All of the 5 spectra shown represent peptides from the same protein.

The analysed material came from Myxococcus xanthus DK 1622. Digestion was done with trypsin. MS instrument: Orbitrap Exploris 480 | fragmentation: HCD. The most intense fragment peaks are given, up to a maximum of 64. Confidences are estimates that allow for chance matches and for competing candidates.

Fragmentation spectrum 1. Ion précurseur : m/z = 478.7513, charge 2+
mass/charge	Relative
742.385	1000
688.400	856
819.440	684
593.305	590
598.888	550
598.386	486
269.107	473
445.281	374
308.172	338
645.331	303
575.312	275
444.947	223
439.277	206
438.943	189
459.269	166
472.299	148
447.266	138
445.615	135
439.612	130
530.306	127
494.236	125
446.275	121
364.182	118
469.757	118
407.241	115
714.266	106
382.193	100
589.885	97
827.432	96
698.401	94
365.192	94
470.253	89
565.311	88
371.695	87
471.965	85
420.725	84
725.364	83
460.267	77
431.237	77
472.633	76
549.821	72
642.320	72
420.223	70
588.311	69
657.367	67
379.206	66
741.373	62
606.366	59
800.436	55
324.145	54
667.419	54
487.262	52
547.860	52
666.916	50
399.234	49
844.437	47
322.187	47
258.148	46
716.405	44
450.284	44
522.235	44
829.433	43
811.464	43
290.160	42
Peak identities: 688.40 -> y6; 819.44 -> y7; 269.11 -> b2; 575.31 -> y5; 446.28 -> y4; 364.18 -> b3-H2O; 382.19 -> b3
Leading candidate: HMIESLAR
Match confidence: 98%
Probable co-eluting peptide: VHAVEGPPGENGLR/3 at m/z 477.92, with 308.17 -> b3; 407.24 -> b4; 459.27 -> y4; 588.31 -> y5; 593.31 -> b6; 645.33 -> y6; 742.39 -> y7; 844.44 -> b9

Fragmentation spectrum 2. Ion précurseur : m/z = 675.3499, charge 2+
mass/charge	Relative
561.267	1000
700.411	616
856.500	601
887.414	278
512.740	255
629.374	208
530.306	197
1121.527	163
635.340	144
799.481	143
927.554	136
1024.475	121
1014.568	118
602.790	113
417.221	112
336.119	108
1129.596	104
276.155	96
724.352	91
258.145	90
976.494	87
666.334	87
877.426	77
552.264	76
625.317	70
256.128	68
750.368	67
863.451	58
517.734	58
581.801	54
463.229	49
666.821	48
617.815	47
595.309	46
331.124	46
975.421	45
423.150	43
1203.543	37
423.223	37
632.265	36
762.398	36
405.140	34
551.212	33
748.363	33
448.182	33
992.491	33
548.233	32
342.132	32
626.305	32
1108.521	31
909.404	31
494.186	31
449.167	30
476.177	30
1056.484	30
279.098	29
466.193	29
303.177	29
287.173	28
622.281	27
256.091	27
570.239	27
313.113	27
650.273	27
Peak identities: 700.41 -> y6; 856.50 -> y8; 629.37 -> y5; 530.31 -> y4; 799.48 -> y7; 1014.57 -> y10; 417.22 -> y3; 336.12 -> b3; 1129.60 -> y11; 666.33 -> parent-H2O^2; 331.12 -> internal-DSAG; 423.15 -> b4; 632.27 -> b7-H2O; 405.14 -> b4-H2O; 551.21 -> b6; 494.19 -> b5; 476.18 -> b5-H2O; 279.10 -> internal-YD; 466.19 -> a5; 303.18 -> y2; 622.28 -> a7; 650.27 -> b7
Leading candidate: GYDSAGVAVLNQR
Match confidence: 90%
Probable co-eluting peptide: DLPHYEATFEK/2 at m/z 675.32, with 276.16 -> y2; 423.22 -> y3; 463.23 -> b4; 595.31 -> y5; 724.35 -> y6; 887.41 -> y7; 1024.48 -> y8; 1121.53 -> y9

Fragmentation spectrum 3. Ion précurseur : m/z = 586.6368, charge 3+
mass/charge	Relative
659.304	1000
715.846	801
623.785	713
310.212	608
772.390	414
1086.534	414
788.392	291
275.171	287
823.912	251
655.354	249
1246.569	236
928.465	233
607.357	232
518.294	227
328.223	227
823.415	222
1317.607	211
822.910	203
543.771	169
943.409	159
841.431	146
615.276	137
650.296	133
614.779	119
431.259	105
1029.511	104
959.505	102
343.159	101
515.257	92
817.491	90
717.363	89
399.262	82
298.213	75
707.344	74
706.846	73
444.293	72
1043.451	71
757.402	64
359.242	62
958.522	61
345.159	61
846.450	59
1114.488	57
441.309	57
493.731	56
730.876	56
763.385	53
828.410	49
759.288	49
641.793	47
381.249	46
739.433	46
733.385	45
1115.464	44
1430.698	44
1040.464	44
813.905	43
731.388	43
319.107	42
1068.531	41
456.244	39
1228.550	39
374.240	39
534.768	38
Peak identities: 659.30 -> y13^2; 715.85 -> y14^2; 623.79 -> y12^2; 310.21 -> b3-H2O; 772.39 -> y15^2; 1086.53 -> y11; 275.17 -> y3; 655.35 -> y7; 1246.57 -> y12; 928.47 -> y9; 518.29 -> y6; 328.22 -> b3; 823.42 -> y8-H2O; 1317.61 -> y13; 822.91 -> y16^2; 543.77 -> y11^2; 841.43 -> y8; 615.28 -> y12-NH3^2; 650.30 -> y13-H2O^2; 614.78 -> y12-H2O^2; 431.26 -> y5; 1029.51 -> y10; 515.26 -> y10^2; 399.26 -> internal-TILA; 298.21 -> internal-ILA; 707.34 -> y14-H2O^2 isotope; 706.85 -> y14-H2O^2; 345.16 -> internal-LAC(+57.02); 441.31 -> b4; 763.39 -> y15-H2O^2; 1430.70 -> y14; 813.91 -> y16-H2O^2; 319.11 -> internal-C(+57.02)GT; 1068.53 -> y11-H2O; 1228.55 -> y12-H2O; 374.24 -> y4; 534.77 -> y11-H2O^2
Leading candidate: ITILAC(+57.02)GTSWHSGVAGK
Match confidence: 99%

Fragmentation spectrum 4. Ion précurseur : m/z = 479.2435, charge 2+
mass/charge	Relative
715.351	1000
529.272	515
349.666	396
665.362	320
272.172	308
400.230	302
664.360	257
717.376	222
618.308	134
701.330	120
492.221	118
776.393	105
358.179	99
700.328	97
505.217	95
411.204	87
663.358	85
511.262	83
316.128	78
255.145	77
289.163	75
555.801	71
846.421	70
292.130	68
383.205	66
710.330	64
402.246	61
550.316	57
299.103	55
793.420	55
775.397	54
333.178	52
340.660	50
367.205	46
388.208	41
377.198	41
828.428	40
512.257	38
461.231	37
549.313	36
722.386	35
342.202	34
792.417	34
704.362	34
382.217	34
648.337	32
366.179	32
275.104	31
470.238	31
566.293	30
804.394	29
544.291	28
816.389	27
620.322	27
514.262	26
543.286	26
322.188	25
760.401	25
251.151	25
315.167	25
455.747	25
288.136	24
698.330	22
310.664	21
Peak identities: 715.35 -> y5; 529.27 -> y4; 349.67 -> y5-NH3^2; 272.17 -> y2; 400.23 -> y3; 358.18 -> y5^2; 411.20 -> b3-H2O; 511.26 -> y4-H2O; 316.13 -> internal-WE; 255.15 -> y2-NH3; 383.21 -> y3-NH3; 828.43 -> y6; 382.22 -> y3-H2O; 470.24 -> parent-H2O^2; 288.14 -> internal-WE-CO; 698.33 -> y5-NH3
Leading candidate: EIWEQPR
Match confidence: 99%
Probable co-eluting peptide: YQNFIGGR/2 at m/z 477.74, with 289.16 -> y3; 292.13 -> b2; 402.25 -> y4; 549.31 -> y5; 663.36 -> y6

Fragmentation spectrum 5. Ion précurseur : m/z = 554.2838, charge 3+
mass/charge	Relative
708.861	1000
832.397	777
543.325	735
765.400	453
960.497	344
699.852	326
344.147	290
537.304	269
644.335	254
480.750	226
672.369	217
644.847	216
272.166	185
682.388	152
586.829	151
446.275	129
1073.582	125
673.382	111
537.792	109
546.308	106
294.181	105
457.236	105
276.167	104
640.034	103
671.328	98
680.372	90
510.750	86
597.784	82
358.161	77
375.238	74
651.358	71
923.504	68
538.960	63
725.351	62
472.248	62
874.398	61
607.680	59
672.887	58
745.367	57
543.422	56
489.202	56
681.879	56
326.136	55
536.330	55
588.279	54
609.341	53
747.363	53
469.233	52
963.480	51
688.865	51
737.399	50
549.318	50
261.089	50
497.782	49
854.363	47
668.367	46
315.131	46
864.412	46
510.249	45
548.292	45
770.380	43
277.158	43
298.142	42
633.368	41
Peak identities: 708.86 -> y12^2; 832.40 -> y7; 543.33 -> y5; 765.40 -> y13^2; 960.50 -> y8; 699.85 -> y12-H2O^2; 344.15 -> internal-EDV; 644.34 -> y11^2; 480.75 -> y8^2; 672.37 -> y6; 272.17 -> y5^2; 586.83 -> y10^2; 446.28 -> y4; 1073.58 -> y9; 276.17 -> y2; 358.16 -> internal-IED; 375.24 -> y3; 489.20 -> b4; 326.14 -> internal-EDV-H2O; 588.28 -> b5; 548.29 -> parent-H2O^3; 298.14 -> internal-EPA
Leading candidate: MIEDVLKC(+57.02)EPAVTR
Match confidence: 99%

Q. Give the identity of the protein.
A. Glutamine--fructose-6-phosphate aminotransferase [isomerizing] (glmS, A0AAE6FX39).

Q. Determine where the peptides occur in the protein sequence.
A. GYDSAGVAVLNQR (28-40), EIWEQPR (255-261), ITILACGTSWHSGVAGK (296-312), HMIESLAR (313-320), MIEDVLKCEPAVTR (444-457).

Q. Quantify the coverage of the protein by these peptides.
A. 59 of 611 amino acid residues (10%).